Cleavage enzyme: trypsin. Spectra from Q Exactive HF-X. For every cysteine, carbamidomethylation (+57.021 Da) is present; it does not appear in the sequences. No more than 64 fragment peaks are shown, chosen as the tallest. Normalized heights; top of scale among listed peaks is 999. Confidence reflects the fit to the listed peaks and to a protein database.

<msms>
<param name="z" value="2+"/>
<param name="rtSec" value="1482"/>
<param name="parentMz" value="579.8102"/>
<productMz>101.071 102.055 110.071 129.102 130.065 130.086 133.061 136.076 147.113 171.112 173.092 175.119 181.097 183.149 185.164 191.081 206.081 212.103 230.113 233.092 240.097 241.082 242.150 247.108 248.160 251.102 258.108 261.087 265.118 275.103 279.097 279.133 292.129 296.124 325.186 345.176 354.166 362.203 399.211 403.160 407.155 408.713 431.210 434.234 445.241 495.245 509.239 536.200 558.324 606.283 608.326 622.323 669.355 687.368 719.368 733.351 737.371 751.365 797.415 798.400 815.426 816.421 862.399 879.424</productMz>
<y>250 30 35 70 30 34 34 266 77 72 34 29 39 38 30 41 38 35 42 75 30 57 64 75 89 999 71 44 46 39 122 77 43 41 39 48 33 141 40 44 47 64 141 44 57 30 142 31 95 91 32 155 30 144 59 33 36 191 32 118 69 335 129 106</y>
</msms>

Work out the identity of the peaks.
y(1) +R (175.119), y(4) +ATS (434.234), y(6) +GD (606.283), y(7) +I (719.368), y(8) +P (816.421), y(8)^2 (408.713), b(2) +LG (171.112), b(3) +A (242.150), b(4)-18 (325.186)

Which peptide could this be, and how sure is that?
LGATPIGDATSR, probability 0.99

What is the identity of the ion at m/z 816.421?
That peak, m/z 816.421, is y(8): the last 8 residues (PIGDATSR), charge 1+.

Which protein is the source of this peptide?
Probable membrane glycine and proline rich protein (Rv1097c, O53445, Mycobacterium tuberculosis), residues 267 to 278.